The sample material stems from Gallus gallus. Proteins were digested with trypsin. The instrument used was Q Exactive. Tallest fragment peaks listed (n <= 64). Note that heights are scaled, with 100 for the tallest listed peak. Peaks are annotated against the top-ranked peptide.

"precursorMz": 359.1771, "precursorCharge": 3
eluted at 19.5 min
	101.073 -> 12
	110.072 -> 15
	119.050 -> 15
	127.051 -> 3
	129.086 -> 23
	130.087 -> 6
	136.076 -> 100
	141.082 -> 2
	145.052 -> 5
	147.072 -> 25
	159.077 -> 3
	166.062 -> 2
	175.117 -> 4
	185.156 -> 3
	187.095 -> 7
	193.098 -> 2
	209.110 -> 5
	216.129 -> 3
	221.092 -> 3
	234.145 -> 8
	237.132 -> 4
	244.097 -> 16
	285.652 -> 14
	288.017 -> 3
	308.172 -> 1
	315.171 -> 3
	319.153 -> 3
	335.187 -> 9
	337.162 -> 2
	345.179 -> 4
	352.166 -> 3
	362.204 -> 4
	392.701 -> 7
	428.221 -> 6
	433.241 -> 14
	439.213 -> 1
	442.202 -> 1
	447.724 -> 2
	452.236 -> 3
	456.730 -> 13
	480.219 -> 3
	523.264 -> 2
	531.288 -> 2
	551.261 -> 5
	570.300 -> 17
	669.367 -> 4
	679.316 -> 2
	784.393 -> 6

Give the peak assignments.
- 110.07: H immonium
- 130.09: y(1)-17
- 136.08: Y immonium
- 193.10: a(2)
- 221.09: b(2)
- 234.15: y(2)
- 237.13: int(VH)
- 285.65: y(5)^2+
- 308.17: int(VHA)
- 335.19: y(6)^2+
- 337.16: int(HAQ)
- 345.18: y(3)-17
- 362.20: y(3)
- 392.70: y(7)^2+
- 428.22: y(8)^2+
- 433.24: y(4)
- 447.72: y(9)-18^2+
- 456.73: y(9)^2+
- 570.30: y(5)
- 669.37: y(6)
- 784.39: y(7)

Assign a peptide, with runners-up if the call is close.
YGADVHAQSK
Estimated confidence: 99%